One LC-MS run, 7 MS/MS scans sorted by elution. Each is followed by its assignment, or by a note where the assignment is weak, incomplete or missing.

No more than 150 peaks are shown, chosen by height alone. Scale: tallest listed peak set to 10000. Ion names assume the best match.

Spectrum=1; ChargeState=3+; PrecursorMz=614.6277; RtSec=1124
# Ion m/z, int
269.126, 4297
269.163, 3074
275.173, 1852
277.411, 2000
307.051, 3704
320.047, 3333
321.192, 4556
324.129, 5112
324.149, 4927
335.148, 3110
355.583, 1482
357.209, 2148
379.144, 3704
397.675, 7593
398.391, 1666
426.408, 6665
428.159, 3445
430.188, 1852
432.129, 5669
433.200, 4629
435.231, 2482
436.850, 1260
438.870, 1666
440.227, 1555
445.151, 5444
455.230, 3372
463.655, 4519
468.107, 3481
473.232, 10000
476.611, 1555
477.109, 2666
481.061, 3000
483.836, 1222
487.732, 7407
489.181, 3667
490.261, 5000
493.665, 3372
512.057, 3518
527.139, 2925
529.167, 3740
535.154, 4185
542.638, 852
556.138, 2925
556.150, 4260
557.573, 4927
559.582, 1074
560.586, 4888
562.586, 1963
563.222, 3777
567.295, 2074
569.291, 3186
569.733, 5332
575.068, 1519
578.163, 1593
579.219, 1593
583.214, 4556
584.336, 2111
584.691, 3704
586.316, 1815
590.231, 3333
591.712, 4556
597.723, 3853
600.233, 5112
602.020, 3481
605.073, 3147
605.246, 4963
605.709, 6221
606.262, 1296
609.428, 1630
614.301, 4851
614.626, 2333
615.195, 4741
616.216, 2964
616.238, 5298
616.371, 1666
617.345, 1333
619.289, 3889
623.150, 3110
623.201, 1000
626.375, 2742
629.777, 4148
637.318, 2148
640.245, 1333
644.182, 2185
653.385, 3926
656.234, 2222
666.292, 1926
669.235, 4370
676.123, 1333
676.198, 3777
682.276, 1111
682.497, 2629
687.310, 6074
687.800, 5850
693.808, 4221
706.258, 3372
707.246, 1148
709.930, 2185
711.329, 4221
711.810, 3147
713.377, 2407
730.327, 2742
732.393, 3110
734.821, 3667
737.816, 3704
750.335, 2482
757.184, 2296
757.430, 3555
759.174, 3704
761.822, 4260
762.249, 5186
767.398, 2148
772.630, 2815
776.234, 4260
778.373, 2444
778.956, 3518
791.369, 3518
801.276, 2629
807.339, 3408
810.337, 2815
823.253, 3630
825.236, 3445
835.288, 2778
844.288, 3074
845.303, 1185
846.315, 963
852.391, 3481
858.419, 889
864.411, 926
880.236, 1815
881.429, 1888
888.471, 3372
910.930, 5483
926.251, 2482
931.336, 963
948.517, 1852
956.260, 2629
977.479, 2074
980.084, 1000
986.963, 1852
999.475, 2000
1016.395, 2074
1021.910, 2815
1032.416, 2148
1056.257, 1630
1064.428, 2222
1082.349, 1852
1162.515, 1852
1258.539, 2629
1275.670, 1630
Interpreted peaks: -
Candidates: no reliable match

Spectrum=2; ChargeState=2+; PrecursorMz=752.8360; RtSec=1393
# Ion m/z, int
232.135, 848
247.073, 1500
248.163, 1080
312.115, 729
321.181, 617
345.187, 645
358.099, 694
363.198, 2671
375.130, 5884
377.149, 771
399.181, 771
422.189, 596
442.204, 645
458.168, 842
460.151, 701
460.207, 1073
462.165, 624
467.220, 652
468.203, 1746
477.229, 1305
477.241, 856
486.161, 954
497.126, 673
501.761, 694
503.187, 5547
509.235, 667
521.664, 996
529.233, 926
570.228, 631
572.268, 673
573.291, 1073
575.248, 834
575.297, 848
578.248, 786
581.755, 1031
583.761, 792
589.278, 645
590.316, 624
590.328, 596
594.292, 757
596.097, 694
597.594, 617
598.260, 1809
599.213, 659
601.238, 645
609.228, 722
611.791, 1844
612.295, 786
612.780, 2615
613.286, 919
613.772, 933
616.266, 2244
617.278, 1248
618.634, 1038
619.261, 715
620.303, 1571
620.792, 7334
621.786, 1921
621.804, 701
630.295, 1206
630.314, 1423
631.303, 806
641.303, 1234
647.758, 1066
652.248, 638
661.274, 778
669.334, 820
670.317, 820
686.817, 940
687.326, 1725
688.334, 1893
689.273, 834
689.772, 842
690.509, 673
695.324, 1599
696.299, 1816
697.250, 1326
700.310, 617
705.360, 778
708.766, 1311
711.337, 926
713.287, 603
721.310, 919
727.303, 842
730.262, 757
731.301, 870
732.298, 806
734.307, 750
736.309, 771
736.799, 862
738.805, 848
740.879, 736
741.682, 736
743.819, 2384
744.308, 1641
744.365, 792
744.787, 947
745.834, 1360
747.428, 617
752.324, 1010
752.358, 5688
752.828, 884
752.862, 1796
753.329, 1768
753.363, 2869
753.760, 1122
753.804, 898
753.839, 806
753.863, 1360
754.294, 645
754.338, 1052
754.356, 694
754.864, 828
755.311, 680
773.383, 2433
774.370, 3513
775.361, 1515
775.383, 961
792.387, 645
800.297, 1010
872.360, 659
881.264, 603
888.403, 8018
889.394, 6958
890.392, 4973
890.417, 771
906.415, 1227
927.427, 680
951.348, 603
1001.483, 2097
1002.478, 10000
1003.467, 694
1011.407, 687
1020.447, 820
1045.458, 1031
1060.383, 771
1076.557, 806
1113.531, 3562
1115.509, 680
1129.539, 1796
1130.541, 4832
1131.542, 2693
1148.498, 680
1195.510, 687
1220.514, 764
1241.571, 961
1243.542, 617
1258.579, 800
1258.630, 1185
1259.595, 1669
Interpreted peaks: 363.198 y3, 460.207 y4, 573.291 y5, 687.326 y6, 774.370 y7, 889.394 y8, 1002.478 y9, 1130.541 y10, 1258.579 y11, 695.324 y12(2+), 247.073 b2, 375.130 b3, 503.187 b4, 616.266 b5, 731.301 b6, 1045.458 b9, 345.187 y3-H2O, 442.204 y4-H2O, 669.334 y6-H2O, 670.317 y6-NH3, 872.360 y8-NH3, 1113.531 y10-NH3, 1241.571 y11-NH3, 620.792 y11-H2O(2+), 686.817 y12-NH3(2+), 358.099 b3-NH3, 486.161 b4-NH3, 598.260 b5-H2O, 713.287 b6-H2O, 743.819 precursor-H2O(2+), 744.308 precursor-NH3(2+), 752.828 precursor(2+), 732.298 b6 iso1, 890.392 y8 iso1, 1131.542 y10 iso1
Candidates:
1. DMQQLDSNLN[-17.0265]STR: possible, 40%
2. DMQQLDSN[-17.0265]LNSTR: unlikely, 30%
The fragments leave the site open.

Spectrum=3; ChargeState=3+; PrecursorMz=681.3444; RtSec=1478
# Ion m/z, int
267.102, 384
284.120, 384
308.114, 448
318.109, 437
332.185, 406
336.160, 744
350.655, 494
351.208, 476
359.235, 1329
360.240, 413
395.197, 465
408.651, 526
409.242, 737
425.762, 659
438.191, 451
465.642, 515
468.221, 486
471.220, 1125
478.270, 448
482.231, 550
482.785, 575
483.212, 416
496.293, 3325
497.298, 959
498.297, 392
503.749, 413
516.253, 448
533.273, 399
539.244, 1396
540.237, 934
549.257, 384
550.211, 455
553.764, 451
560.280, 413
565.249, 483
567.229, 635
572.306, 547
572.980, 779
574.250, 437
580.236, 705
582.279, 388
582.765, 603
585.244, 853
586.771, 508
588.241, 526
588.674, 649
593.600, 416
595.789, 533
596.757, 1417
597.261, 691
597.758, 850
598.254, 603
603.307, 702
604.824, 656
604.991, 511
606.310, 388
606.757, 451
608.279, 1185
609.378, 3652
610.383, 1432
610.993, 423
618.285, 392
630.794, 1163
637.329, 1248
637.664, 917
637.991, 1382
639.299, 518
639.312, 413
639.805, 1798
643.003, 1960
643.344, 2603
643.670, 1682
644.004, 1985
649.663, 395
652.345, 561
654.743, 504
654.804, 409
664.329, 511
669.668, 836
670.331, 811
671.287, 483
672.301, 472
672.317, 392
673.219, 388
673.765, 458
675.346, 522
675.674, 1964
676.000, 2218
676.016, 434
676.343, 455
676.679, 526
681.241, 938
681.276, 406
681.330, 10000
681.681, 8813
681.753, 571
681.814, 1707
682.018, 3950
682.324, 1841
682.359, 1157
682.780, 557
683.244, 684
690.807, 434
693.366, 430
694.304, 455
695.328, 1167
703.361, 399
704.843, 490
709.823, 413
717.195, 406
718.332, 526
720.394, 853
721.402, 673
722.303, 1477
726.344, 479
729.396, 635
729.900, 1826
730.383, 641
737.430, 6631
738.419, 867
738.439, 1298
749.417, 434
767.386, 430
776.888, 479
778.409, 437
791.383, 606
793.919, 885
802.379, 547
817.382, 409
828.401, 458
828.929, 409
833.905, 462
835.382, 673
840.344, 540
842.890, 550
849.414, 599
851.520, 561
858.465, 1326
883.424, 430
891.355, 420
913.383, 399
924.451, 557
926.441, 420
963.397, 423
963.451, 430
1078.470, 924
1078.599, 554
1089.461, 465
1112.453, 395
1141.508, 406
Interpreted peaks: 359.235 y3, 496.293 y4, 609.378 y5, 737.430 y6, 425.762 y7(2+), 482.785 y8(2+), 1078.599 y9, 729.396 y12(2+), 793.919 y13(2+), 572.306 y14(3+), 643.003 y16(3+), 585.244 b5, 722.303 b6, 835.382 b7, 1078.470 b9, 596.757 b10(2+), 652.345 y11-NH3(2+), 720.394 y12-H2O(2+), 438.191 b4-H2O, 567.229 b5-H2O, 284.120 b5-H2O(2+), 817.382 b7-H2O, 588.241 b10-NH3(2+), 694.304 a6, 675.346 precursor-H2O(3+), 675.674 precursor-NH3(3+), 395.197 KEH internal, 360.240 y3 iso1, 497.298 y4 iso1, 498.297 y4 iso2, 597.261 b10(2+) iso1, 597.758 b10(2+) iso2, 598.254 b10(2+) iso3, 610.383 y5 iso1, 738.439 y6 iso1
Candidates:
1. N[+0.9840]PDKEHLENNLQIHLAR: confident, 98%

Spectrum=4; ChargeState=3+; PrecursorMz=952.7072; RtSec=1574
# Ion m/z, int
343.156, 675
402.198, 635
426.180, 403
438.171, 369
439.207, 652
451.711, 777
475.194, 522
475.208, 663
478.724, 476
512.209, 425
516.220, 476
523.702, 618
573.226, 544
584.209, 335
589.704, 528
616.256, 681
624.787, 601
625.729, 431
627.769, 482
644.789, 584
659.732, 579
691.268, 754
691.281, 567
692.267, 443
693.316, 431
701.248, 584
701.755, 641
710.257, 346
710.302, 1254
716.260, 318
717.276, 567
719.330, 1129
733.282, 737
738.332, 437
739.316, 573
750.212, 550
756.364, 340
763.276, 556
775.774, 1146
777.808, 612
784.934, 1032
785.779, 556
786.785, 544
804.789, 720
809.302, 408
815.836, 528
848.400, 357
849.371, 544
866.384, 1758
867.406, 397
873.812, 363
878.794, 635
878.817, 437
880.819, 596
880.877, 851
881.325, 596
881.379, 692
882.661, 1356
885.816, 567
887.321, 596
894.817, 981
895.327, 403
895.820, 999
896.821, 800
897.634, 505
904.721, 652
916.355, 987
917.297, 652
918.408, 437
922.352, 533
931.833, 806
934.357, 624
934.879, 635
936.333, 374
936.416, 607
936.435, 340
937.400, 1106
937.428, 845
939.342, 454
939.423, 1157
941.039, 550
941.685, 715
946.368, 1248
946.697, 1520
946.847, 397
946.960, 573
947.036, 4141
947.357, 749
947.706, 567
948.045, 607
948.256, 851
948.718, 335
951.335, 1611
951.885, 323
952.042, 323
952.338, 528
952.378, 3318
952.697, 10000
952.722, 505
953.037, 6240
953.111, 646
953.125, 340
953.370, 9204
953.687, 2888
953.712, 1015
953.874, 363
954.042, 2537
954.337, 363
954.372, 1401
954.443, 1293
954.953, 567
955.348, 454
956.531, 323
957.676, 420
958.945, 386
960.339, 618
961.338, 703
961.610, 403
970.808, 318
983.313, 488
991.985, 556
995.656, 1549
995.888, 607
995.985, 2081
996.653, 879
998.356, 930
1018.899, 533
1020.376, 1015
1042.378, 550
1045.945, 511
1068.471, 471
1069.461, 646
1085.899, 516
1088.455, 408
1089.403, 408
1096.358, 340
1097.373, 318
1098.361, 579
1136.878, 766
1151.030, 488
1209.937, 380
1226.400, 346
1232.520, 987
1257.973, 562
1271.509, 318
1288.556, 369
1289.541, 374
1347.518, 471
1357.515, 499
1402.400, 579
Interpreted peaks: -
Candidates: unassigned

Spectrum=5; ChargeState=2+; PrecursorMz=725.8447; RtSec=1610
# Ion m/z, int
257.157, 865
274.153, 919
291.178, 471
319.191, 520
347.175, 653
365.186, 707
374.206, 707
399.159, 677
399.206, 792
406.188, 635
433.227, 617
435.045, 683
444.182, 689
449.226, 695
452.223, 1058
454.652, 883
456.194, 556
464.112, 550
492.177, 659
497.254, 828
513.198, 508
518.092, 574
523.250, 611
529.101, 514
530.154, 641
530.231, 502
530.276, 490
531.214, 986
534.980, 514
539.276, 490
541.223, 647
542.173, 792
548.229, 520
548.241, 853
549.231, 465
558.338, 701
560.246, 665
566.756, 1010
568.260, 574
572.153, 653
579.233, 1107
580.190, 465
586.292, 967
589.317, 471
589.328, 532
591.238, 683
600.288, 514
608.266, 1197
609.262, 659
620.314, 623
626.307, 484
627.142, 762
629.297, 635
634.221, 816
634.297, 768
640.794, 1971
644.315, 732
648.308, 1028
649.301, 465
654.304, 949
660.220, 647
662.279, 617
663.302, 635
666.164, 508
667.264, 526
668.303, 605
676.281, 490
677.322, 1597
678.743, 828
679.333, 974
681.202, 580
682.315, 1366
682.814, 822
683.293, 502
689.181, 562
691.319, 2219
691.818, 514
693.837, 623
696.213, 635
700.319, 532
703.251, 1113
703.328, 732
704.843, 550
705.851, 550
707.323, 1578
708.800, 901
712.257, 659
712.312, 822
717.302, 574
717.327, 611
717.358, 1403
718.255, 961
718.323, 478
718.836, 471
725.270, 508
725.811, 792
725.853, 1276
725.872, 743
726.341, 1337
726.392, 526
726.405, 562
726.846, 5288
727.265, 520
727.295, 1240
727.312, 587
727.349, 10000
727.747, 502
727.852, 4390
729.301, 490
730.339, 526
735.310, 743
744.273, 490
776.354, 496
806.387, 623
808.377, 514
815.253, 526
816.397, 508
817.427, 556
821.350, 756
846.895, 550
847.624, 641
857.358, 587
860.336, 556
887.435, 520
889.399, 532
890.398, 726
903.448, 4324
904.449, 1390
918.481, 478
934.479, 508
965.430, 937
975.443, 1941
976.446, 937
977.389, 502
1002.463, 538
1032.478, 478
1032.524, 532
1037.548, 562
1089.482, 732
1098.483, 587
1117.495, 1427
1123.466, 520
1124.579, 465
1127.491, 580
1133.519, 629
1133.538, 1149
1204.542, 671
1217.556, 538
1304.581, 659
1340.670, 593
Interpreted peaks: 608.266 y5, 903.448 y8, 548.241 b4, 1304.581 b11, 591.238 y5-NH3, 530.231 b4-H2O, 531.214 b4-NH3, 291.178 a2, 717.327 precursor-NH3(2+), 904.449 y8 iso1
Candidates:
1. K[+43.0058]FNDPVVQSDMK: possible, 40%

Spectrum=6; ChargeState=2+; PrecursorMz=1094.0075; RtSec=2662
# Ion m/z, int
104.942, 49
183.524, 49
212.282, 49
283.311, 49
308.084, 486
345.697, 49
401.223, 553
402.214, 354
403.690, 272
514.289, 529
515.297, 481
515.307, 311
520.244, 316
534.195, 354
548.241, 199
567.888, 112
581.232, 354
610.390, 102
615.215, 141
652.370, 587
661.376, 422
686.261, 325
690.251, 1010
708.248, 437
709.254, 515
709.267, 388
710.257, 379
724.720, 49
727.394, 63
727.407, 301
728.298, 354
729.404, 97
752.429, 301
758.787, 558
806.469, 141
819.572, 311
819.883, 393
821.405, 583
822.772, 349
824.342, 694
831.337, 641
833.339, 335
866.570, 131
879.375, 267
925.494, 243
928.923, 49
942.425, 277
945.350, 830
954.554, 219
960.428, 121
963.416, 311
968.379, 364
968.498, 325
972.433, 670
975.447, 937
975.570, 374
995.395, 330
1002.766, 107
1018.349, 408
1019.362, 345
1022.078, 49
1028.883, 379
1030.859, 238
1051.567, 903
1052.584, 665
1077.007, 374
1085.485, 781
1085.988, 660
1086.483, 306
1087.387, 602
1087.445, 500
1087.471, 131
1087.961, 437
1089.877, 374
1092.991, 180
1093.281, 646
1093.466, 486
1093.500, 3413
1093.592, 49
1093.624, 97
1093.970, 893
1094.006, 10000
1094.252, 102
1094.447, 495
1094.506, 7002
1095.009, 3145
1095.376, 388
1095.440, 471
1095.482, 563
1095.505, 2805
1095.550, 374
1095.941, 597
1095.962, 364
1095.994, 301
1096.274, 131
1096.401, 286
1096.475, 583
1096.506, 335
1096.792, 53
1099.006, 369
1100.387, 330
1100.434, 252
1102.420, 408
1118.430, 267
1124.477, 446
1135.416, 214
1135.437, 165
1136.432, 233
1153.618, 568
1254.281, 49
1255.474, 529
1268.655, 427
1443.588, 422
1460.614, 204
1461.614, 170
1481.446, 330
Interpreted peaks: 514.289 y4, 727.407 y6, 1052.584 y9, 1153.618 y10, 1268.655 y11, 548.241 b5, 1135.437 b10, 1460.614 b13, 690.251 b6-H2O, 1118.430 b10-NH3, 1443.588 b13-NH3, 520.244 a5, 1085.485 precursor-NH3(2+), 1094.006 precursor(2+), 1085.988 precursor-NH3(2+) iso1, 1086.483 precursor-NH3(2+) iso2, 1094.506 precursor(2+) iso1, 1095.009 precursor(2+) iso2, 1136.432 b10 iso1, 1461.614 b13 iso1
Candidates:
1. ELSSMC[+57.0215]PNDTPQ[+0.9840]VNVLPER: unlikely, 35%

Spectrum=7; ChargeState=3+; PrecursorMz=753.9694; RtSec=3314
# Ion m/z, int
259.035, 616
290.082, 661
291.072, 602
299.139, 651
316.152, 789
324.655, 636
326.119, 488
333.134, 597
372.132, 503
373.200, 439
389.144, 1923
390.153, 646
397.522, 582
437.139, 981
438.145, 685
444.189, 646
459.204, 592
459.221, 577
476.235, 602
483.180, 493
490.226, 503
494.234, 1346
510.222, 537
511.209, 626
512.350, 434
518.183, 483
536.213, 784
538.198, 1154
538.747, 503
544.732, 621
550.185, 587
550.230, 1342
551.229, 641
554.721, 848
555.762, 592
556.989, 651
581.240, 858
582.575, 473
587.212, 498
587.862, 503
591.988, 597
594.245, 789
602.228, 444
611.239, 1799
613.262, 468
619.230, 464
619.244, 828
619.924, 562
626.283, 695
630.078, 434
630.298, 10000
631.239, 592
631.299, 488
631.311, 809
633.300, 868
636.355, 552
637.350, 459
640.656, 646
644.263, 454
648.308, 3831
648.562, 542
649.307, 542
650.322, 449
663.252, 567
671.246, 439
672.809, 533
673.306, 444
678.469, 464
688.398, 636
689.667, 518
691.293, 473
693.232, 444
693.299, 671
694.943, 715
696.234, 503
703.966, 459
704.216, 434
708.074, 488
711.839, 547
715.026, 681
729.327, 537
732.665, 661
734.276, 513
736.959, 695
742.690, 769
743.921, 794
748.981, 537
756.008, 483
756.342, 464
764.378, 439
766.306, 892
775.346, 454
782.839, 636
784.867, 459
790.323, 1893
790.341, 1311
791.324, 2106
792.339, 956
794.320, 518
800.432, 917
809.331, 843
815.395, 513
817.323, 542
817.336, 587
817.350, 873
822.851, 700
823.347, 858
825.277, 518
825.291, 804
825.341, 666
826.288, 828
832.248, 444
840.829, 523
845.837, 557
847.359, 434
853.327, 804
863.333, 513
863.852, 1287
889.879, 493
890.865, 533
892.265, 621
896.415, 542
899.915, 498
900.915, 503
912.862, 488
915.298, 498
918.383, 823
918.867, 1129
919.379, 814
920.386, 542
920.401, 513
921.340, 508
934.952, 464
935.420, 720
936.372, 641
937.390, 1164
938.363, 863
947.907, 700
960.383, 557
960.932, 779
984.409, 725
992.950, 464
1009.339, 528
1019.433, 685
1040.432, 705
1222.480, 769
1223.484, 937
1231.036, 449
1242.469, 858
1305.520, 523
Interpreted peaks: -
Candidates: unassigned

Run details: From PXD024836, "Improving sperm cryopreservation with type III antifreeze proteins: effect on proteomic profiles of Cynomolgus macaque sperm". The study asks how antifreeze protein III (AFP III) protects cynomolgus macaque sperm during cryopreservation. Sperm proteomes of three groups were compared: fresh sperm, sperm frozen-thawed without AFP III, and sperm frozen-thawed with 0.1 µg/ml AFP III. Washed sperm were sonicated in lysis buffer, and protein was quantified by BCA and digested with trypsin. Peptides were separated on a 25 cm C18 column with a nanoElute UHPLC and analysed label-free on a timsTOF Pro in PASEF mode. Proteins were digested with trypsin. Spectra were acquired on timsTOF Pro.